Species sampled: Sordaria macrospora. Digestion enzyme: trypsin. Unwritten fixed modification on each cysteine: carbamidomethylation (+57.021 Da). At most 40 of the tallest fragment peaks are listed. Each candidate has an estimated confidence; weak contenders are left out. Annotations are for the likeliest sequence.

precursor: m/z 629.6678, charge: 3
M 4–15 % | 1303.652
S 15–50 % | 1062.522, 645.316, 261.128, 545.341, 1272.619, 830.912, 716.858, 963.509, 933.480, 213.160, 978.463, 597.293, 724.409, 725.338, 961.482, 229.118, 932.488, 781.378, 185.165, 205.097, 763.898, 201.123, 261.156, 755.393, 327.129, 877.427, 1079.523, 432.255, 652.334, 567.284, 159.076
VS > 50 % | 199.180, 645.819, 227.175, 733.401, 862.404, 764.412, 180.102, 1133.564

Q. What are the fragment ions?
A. 199.180 = a(2), 227.175 = b(2), 862.404 = y(7), 1133.564 = y(10), 1062.522 = y(9), 830.912 = y(15)++, 716.858 = y(13)++, 213.160 = int. LV, 597.293 = y(5), 725.338 = y(6), 961.482 = y(8), 229.118 = int. VE, 781.378 = y(14)++, 185.165 = int. LV-CO, 201.123 = int. TV, 652.334 = y(12)++, 567.284 = y(10)++, 159.076 = int. SA, 1303.652 = y(12)

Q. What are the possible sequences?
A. ILVEEGLATVHQYSAEK, probability 0.99

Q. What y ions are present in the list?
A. y5, y6, y7, y8, y9, y10, y12, y13, y14 and y15.